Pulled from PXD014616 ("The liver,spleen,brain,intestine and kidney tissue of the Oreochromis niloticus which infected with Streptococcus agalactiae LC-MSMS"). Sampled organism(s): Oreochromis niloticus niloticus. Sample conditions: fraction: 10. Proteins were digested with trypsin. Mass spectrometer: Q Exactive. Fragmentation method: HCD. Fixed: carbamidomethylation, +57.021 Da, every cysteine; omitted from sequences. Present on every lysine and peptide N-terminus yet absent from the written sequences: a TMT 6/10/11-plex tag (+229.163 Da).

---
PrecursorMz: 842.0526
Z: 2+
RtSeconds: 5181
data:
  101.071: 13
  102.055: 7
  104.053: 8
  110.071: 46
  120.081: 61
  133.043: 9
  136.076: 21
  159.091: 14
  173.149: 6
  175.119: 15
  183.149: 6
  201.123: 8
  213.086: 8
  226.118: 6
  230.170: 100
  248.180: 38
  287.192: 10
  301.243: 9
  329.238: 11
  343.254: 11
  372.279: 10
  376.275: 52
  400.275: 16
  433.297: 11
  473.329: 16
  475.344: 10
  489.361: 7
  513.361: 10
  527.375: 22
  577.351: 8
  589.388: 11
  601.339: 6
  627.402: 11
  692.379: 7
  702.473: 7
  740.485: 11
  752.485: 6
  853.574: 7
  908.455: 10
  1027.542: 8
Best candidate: GIINLLQLNVK
Posterior probability: 0.99
Mods: only the fixed ones
Precursor mass error: +2.7 ppm
Share of listed intensity explained: 41%
Backbone bonds with an ion: 10 of 10
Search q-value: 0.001
Fragment annotation: 376.28 y1, 475.34 y2, 589.39 y3, 702.47 y4, 287.19 b1, 400.28 b2, 513.36 b3, 627.40 b4, 740.49 b5, 853.57 b6, 372.28 a2, 101.07 immonium Q, 230.17 cleaved tag